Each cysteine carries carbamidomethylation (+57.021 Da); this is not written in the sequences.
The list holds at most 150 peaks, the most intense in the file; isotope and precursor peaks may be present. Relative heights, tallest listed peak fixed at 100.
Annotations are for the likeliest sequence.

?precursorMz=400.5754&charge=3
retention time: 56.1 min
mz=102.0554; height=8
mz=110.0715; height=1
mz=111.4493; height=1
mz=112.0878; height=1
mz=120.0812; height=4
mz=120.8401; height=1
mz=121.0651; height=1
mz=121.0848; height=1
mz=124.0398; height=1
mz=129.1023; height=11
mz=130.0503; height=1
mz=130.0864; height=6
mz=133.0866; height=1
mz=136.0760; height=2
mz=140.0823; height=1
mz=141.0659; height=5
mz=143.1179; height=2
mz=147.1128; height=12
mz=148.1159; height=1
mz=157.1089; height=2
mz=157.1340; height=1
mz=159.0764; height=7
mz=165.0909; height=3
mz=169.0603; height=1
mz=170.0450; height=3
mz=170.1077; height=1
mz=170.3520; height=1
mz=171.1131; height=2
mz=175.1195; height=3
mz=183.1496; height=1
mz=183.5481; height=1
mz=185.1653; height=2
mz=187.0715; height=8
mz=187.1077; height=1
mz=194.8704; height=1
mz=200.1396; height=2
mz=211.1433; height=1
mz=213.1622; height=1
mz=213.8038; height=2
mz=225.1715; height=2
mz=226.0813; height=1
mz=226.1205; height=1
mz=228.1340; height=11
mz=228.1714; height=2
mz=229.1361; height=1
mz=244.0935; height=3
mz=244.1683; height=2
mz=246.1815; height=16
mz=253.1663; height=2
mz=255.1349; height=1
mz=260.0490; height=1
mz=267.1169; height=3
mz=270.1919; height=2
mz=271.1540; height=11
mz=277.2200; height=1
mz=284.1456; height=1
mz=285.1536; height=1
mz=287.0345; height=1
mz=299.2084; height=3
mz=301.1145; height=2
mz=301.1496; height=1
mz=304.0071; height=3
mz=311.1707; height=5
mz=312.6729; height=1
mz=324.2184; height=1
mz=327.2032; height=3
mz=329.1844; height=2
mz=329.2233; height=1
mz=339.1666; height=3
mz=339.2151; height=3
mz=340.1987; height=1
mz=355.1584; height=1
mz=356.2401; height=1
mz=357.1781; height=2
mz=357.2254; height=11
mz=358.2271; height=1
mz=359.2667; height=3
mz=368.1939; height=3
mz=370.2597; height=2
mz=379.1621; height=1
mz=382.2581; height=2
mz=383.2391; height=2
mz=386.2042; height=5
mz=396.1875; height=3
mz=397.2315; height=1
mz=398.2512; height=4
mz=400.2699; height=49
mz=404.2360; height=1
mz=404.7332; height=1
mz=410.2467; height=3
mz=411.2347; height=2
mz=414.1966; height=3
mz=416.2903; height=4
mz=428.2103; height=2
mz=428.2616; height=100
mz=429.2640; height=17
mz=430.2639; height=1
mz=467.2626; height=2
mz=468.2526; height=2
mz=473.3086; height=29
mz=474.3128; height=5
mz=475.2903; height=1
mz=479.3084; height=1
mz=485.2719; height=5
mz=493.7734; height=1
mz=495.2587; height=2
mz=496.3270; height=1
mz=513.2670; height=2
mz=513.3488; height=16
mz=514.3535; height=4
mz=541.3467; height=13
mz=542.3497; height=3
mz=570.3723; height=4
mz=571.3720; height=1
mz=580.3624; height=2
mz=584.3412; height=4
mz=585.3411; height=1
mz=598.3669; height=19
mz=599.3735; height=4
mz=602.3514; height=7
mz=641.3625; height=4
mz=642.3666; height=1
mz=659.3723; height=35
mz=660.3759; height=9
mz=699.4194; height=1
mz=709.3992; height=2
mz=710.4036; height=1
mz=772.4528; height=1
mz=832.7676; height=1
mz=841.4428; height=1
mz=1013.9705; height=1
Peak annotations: immonium E at 102.0554, immonium R-NH3 at 112.0878, y1-H2O at 129.1023, y1-NH3 at 130.0864, SA-H2O internal at 141.0659, LG-CO internal at 143.1179, y1 at 147.1128, y1+i at 148.1159, SA internal at 159.0764, GE-H2O internal at 169.0603, LG internal at 171.1131, GE internal at 187.0715, GEG-H2O internal at 226.0813, GGL internal at 228.1340, y2-H2O at 228.1714, GGL internal+i at 229.1361, GEG internal at 244.0935, y2 at 246.1815, b2-NH3 at 253.1663, b2 at 270.1919, GEGG internal at 301.1145, GGLV internal at 327.2032, SALG internal at 329.1844, b3-H2O at 339.2151, b3-NH3 at 340.1987, LGEG internal at 357.1781, b3 at 357.2254, b3+i at 358.2271, y3 at 359.2667, a4 at 400.2699, b4-H2O at 410.2467, b4-NH3 at 411.2347, y4 at 416.2903, b4 at 428.2616, b4+i at 429.2640, b4+2i at 430.2639, y5 at 473.3086, y5+i at 474.3128, a5 at 513.3488, a5+i at 514.3535, b5 at 541.3467, b5+i at 542.3497, a6 at 570.3723, a6+i at 571.3720, b6-H2O at 580.3624, y6-H2O at 584.3412, y6-H2O+i at 585.3411, b6 at 598.3669, b6+i at 599.3735, y6 at 602.3514, y7-H2O at 641.3625, y7-H2O+i at 642.3666, y7 at 659.3723, y7+i at 660.3759, b7-H2O at 709.3992, b7-H2O+i at 710.4036, y8 at 772.4528
Leading candidate: RLSALGEGGLVK - 0.99
Formula: C52H94N16O16
Mass error: +0.8 ppm
Explained intensity: 78%
Backbone bonds with an ion: 10 of 11
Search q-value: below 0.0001
Observed mass: 1198.704 Da

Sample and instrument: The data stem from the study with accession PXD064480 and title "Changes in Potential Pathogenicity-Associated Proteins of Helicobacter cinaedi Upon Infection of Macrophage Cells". The origin of the sample is Helicobacter cinaedi CCUG 18818 = ATCC BAA-847. The sample: strain: ATCC BAA-847. Digestion was done with trypsin. Measured on Q Exactive HF.